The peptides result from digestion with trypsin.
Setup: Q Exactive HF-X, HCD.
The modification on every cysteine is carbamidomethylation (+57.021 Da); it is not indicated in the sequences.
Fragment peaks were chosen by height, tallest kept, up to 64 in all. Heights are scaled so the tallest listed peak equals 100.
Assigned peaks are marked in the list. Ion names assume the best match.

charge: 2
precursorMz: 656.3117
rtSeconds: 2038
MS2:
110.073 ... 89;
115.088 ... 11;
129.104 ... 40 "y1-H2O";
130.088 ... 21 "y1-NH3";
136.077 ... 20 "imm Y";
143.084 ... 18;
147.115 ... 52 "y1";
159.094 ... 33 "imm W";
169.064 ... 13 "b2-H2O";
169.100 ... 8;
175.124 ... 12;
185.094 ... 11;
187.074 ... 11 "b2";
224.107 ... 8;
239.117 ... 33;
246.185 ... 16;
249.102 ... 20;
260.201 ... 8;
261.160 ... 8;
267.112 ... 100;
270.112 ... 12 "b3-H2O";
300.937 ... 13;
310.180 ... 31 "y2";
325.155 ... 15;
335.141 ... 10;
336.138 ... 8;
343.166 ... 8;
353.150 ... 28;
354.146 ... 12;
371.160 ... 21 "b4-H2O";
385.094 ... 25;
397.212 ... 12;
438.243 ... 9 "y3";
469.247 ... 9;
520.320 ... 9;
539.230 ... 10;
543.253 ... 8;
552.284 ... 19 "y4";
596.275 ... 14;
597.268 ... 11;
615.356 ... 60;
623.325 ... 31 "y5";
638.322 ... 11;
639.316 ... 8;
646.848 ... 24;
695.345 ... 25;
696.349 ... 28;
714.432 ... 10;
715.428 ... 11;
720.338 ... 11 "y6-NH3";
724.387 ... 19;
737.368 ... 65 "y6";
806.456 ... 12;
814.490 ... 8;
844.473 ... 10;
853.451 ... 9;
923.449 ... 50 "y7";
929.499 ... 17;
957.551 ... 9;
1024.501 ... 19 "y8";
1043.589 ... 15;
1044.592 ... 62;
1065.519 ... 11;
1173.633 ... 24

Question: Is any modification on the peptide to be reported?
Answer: None.

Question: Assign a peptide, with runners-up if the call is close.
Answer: EGTTWNANQYK
Reliability: 0.99
Not ruled out: -
Another precursor seems to contribute: HESLEVPASNVK (2+, m/z 655.35): y2 246.185, b2 267.112, b3 354.146, b5 596.275, y6 615.356, b6 695.345, y10 1043.589